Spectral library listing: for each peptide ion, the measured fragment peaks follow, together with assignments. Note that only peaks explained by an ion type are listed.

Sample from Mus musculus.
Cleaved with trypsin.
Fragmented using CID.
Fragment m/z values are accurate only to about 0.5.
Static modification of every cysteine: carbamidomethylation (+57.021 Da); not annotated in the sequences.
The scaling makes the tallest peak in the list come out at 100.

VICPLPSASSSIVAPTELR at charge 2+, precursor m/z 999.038
583.18 | 50 "b5" / 615.41 | 62 "y5"
686.31 | 93 "y6" / 687.31 | 45 "y6 13C"
785.39 | 33 "y7" / 813.00 | 52 "y16^2"
898.47 | 18 "y8" / 1311.65 | 30 "b13"
1382.71 | 52 "b14" / 1414.72 | 100 "y14"
1415.86 | 25 "y14 13C" / 1624.80 | 32 "y16"
ID confidence: near certain

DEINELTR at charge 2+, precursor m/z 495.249
175.20 | 6 "y1" / 217.10 | 26 "a2"
245.13 | 64 "b2" / 276.18 | 26 "y2"
330.23 | 8 "a3" / 340.19 | 4 "b3-18"
358.10 | 26 "b3" / 359.04 | 4 "b3 13C"
389.23 | 25 "y3" / 390.22 | 6 "y3 13C"
454.13 | 4 "b4-18" / 472.15 | 10 "b4"
518.20 | 21 "y4" / 519.25 | 8 "y4 13C"
601.16 | 9 "b5" / 614.24 | 3 "y5-18"
632.29 | 100 "y5" / 633.27 | 30 "y5 13C"
697.32 | 5 "b6-17" / 714.31 | 10 "b6"
728.31 | 4 "y6-17" / 745.36 | 79 "y6"
746.37 | 30 "y6 13C" / 798.28 | 3 "b7-17"
815.32 | 5 "b7"
ID confidence: near certain

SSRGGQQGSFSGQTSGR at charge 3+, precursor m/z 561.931
232.21 | 8 "y2" / 303.20 | 11 "a3 or y6^2"
319.23 | 26 "y3" / 379.88 | 9 "b8^2"
420.32 | 59 "y4 or y8^2" / 423.45 | 19 "b9^2"
487.82 | 23 "b10-18^2" / 497.04 | 36 "b10^2"
540.39 | 42 "b11^2" / 548.28 | 27 "y5"
573.28 | 9 "b6" / 587.27 | 11 "y6-18"
605.27 | 79 "y6" / 606.32 | 25 "y6 13C"
632.93 | 14 "b13^2" / 674.36 | 20 "y7-18 or b14-18^2"
683.36 | 11 "b14^2 or b7-18" / 692.35 | 100 "y7"
693.38 | 29 "y7 13C" / 701.33 | 12 "b7"
727.15 | 11 "b15^2" / 758.48 | 8 "b8"
839.40 | 26 "y8" / 840.40 | 12 "y8 13C"
845.35 | 12 "b9" / 846.32 | 7 "b9 13C"
926.50 | 10 "y9"
ID confidence: near certain